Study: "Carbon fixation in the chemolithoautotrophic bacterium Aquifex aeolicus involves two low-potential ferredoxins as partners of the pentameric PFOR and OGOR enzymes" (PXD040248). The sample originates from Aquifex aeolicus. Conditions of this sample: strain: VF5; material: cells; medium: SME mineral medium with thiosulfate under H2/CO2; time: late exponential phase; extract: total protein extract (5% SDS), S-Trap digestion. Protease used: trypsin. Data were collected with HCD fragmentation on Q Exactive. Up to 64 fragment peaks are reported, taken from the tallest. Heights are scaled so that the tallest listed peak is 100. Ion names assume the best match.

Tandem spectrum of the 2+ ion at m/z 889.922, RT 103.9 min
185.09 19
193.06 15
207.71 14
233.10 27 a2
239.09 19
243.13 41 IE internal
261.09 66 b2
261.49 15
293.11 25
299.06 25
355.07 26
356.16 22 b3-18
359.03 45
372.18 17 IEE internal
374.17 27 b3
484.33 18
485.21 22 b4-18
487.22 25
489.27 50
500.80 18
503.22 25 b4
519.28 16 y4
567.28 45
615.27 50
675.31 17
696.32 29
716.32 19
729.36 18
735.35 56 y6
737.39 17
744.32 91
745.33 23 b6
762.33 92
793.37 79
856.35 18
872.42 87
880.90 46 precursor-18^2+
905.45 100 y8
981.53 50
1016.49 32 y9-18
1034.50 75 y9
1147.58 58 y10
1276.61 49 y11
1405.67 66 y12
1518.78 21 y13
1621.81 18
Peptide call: EMIEELEGISEDEKK
Reliability: very strong, 99%
PTMs: none; Calculated monoisotopic mass: 1777.8292 Da; Share of listed intensity explained: 46%; Bond coverage: 8 of 14; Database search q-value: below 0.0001; Protein match: Ribosome-recycling factor (frr, O66928); Position in protein: 139-153; Taxon: Aquifex aeolicus; Precursor neutral mass: 1777.829 Da; Order not shown by the fragments: E1-M2, G8-I9, S10-E11, D12-K15